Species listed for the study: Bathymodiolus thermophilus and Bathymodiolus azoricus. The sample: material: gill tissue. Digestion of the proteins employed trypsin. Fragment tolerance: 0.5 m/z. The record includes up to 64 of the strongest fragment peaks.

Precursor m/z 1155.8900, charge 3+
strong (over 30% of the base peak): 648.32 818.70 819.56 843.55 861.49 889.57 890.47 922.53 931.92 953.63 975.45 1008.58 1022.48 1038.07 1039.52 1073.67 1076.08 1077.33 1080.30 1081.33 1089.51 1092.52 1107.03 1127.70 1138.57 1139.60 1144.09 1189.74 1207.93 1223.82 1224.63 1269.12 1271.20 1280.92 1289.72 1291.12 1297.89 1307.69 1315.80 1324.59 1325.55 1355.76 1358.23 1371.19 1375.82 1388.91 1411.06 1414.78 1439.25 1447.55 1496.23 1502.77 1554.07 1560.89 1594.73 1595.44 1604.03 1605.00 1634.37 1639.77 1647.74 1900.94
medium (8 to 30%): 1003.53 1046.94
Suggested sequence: IFSEVDGASN[+0.9840]GQGELKDVDDVEASLATANTAVNK
Reliability: unlikely
Competing matches: IFSEVDGASNGQGELKDVDDVEASLATAN[+0.9840]TAVNK - unlikely; IFSEVDGASNGQGELKDVDDVEASLATANTAVN[+0.9840]K - unlikely; IFSEVDGASNGQ[+0.9840]GELKDVDDVEASLATANTAVNK - unlikely
Localization is not certain.
Neutral mass: 3464.648 Da
Ions assigned, assuming the first: 1289.72 = y13, 818.70 = y8, 1554.07 = b31^2, 1411.06 = b28^2, 1388.91 = y14, 1280.92 = y25^2, 1039.52 = b20^2, 1324.59 = y26^2 or b26^2, 889.57 = y9, 1003.53 = b10-18